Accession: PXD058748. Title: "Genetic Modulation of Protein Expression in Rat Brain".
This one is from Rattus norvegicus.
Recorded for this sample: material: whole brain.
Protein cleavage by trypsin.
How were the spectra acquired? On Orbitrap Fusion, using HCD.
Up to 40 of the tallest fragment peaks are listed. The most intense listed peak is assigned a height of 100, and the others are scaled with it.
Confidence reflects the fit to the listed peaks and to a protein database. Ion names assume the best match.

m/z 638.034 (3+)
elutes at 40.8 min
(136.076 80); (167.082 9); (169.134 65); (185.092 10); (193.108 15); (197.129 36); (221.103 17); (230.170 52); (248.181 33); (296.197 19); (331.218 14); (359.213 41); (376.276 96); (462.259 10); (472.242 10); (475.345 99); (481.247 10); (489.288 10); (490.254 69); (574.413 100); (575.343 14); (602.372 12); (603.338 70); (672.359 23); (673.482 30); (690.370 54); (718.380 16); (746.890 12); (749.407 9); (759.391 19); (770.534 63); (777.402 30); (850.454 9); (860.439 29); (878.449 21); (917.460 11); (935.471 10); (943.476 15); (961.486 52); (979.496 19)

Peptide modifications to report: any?
Yes. Modification entry: a TMT 6/10/11-plex tag on the N-terminus and a TMT 6/10/11-plex tag on K13.

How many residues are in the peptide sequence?
Its length is 13 residues.

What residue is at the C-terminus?
K (lysine).

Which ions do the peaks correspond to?
136.076  immonium Y
169.134  int PV-CO
197.129  int PV
230.170  whole tag
296.197  int PVV
331.218  a1
359.213  b1
376.276  y1
462.259  a2
472.242  b2-H2O
475.345  y2
490.254  b2
574.413  y3
575.343  a3
603.338  b3
672.359  b4-H2O
673.482  y4
690.370  b4
749.407  a5
759.391  b5-H2O
770.534  y5
777.402  b5
850.454  a6
860.439  b6-H2O
878.449  b6
961.486  b7-H2O
979.496  b7

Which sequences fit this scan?
(+229.16)-EMLSSTTYPVVVK(+229.16)
Probability: 0.99
Other possibilities: none found

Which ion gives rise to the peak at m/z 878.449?
For m/z 878.449, the assignment is b6: the first 6 residues (EMLSST), charge 1+.

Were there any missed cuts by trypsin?
No missed sites.

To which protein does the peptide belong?
Synapsin-1 (Syn1, P09951), residues 257 to 269.

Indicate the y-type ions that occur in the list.
y1, y2, y3, y4 and y5.